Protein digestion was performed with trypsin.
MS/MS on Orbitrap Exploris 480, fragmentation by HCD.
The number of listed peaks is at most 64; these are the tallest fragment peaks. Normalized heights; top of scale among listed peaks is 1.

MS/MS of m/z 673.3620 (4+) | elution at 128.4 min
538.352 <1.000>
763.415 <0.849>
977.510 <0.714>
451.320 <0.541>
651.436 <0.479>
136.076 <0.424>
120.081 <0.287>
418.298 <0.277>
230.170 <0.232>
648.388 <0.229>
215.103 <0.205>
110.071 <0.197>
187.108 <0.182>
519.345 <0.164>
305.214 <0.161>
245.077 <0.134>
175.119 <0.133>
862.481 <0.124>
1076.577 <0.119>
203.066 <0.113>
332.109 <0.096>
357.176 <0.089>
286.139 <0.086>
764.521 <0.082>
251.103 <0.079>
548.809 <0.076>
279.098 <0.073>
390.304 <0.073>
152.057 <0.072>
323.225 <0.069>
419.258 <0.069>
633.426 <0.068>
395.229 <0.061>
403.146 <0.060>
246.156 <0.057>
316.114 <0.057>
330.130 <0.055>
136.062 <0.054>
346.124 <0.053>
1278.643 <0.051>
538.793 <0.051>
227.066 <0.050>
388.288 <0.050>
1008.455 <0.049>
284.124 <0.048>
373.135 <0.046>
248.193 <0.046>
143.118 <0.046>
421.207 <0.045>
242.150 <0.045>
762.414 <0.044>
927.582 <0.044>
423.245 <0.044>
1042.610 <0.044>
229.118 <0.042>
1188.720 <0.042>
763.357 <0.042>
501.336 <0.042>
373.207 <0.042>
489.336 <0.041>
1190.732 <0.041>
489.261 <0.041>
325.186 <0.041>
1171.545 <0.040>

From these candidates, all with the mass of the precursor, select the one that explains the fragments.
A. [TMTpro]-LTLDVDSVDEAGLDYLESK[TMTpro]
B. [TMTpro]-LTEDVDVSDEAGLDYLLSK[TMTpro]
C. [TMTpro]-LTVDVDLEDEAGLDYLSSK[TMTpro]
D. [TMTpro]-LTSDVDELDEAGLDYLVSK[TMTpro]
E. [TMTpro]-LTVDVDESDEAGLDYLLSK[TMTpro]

It's B: [TMTpro]-LTEDVDVSDEAGLDYLLSK[TMTpro].

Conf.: confident
Interpreted peaks:
mz,ion
136.076,imm. Y
187.108,int. VS
203.066,int. SD
215.103,int. DV
227.066,int. ED-H2O
229.118,int. LD
242.150,int. AGL
245.077,int. ED
251.103,int. DY-CO
279.098,int. DY
286.139,int. GLD
305.214,cleaved tag
316.114,int. DEA
330.130,int. DVD
332.109,int. SDE
346.124,int. TED
357.176,int. AGLD
373.135,int. DEAG
390.304,a(1)
403.146,int. SDEA
418.298,b(1)
451.320,y(1)
501.336,b(2)-H2O
519.345,b(2)
538.352,y(2)
633.426,y(3)-H2O
648.388,b(3)
651.436,y(3)
763.415,b(4)
764.521,y(4)
862.481,b(5)
927.582,y(5)
977.510,b(6)
1042.610,y(6)
1076.577,b(7)
1278.643,b(9)